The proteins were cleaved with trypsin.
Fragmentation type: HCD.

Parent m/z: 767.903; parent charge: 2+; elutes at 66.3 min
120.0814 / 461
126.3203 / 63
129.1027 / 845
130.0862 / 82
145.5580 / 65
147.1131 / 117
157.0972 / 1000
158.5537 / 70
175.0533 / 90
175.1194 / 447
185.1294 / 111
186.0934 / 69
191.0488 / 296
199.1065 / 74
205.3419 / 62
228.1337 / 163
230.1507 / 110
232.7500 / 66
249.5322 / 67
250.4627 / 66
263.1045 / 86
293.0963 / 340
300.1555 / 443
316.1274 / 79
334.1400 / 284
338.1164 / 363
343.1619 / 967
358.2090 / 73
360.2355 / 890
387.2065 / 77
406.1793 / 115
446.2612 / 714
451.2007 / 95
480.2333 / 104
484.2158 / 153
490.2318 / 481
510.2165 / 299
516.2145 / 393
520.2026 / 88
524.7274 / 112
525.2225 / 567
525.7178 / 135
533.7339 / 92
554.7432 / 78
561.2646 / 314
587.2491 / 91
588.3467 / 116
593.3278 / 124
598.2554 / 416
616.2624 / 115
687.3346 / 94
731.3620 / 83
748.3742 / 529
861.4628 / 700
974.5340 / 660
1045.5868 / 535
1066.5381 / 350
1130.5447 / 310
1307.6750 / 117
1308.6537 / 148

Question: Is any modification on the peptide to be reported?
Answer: Yes, it has carbamylation on the N-terminus and carbamidomethylation on C8.

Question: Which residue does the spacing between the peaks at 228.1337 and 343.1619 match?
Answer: The observed gap, 115.0282, agrees with the residue mass of aspartate (D), 115.0269.

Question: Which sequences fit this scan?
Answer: [+43.0058]-LADFALLC[+57.0215]LDGKR 99%

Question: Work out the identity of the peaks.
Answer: imm F 120.0814, a1 129.1027, b1 157.0972, y1 175.1194, int(AL) 185.1294, b2 228.1337, int(DF) 263.1045, int(ADF) 334.1400, b3 343.1619, y3 360.2355, int(LLC[+57.0215]) 387.2065, b4 490.2318, b5 561.2646, y5 588.3467, y6-NH3 731.3620, y6 748.3742, y7 861.4628, y8 974.5340, y9 1045.5868, y11 1307.6750